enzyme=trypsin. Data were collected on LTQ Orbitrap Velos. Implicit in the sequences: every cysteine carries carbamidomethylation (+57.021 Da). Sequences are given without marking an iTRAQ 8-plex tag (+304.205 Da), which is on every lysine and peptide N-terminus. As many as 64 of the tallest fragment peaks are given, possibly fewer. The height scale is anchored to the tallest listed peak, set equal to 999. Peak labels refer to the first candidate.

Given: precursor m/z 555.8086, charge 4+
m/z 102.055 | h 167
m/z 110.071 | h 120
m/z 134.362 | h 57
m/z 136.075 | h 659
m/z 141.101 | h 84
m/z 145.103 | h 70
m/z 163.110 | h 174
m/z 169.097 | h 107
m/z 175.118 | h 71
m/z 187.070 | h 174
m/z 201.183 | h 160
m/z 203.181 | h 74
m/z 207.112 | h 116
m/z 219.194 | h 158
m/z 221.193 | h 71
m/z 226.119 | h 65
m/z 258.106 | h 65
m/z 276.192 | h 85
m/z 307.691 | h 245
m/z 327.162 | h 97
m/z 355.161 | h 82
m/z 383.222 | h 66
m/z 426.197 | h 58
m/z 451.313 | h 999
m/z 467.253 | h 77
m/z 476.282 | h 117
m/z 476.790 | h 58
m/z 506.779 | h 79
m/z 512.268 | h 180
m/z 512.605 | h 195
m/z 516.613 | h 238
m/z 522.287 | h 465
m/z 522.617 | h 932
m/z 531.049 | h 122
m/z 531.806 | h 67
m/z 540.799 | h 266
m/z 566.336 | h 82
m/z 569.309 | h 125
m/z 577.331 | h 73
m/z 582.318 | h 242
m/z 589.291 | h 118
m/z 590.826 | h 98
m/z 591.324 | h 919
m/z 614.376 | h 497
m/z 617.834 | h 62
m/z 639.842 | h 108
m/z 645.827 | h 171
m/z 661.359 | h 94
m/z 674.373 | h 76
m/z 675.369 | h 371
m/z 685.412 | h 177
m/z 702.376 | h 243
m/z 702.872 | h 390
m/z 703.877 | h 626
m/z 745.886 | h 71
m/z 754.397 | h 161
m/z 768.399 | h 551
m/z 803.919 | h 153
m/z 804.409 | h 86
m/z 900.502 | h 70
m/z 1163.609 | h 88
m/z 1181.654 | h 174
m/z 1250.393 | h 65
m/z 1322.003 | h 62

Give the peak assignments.
451.313: y1 +K; 614.376: y2 +Y; 307.691: y2(2+); 685.412: y3 +A; 476.282: b5(2+); 540.799: b6(2+) +E; 1181.654: b7 +T; 591.324: b7(2+); 639.842: b8(2+) +P; 675.369: b9(2+) +A; 703.877: b10(2+) +G; 768.399: b11(2+) +E; 803.919: b12(2+) +A; 1163.609: b7-H2O; 582.318: b7-H2O(2+); 141.101: internal PA-CO; 169.097: internal PA; 187.070: internal GE; 226.119: internal PAG; 258.106: internal AGE; 327.162: internal TPAG; 355.161: internal PAGE; 426.197: internal PAGEA; 102.055: imm. E; 136.075: imm. Y

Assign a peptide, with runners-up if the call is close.
RLFTEETPAGEAYK
Confidence in the match: almost certain